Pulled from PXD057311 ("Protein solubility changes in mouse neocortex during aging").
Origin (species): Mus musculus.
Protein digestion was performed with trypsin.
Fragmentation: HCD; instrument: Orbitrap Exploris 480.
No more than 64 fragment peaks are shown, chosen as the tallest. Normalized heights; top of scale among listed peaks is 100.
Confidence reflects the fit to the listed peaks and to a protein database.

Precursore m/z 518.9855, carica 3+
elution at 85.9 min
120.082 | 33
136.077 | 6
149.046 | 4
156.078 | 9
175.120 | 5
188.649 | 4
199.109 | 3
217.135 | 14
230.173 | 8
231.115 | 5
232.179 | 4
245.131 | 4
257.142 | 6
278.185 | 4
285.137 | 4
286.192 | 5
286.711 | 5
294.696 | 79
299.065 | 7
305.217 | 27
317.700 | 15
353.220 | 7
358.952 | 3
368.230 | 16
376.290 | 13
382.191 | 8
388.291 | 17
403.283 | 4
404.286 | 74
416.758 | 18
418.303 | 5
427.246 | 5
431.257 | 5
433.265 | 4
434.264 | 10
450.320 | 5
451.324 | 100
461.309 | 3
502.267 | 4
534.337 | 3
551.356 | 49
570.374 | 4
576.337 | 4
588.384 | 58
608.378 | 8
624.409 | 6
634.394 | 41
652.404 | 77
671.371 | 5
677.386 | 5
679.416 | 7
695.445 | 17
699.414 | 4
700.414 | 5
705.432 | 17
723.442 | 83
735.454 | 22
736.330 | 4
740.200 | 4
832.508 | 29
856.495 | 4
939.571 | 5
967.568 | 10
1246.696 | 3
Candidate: [+304.2071]-VFTAPFHK[+304.2071]
Confidence: 99%
Monoisotopic mass: 1553.9215 Da; Error: +8.4 ppm; Explained intensity: 80%; Bonds covered: 7 of 7
Matched peaks:
* 120.08 = F immonium
* 217.14 = internal PF-CO
* 245.13 = internal PF
* 257.14 = internal FH-CO
* 285.14 = internal FH
* 294.70 = y2 2+
* 305.22 = intact tag
* 368.23 = y3 2+
* 376.29 = a1
* 382.19 = internal PFH
* 404.29 = b1
* 416.76 = y4 2+
* 451.32 = y1
* 551.36 = b2
* 570.37 = y2-H2O
* 576.34 = y7 2+
* 588.38 = y2
* 624.41 = a3
* 634.39 = b3-H2O
* 652.40 = b3
* 695.45 = a4
* 705.43 = b4-H2O
* 723.44 = b4
* 735.45 = y3
* 832.51 = y4
* 939.57 = a6
* 967.57 = b6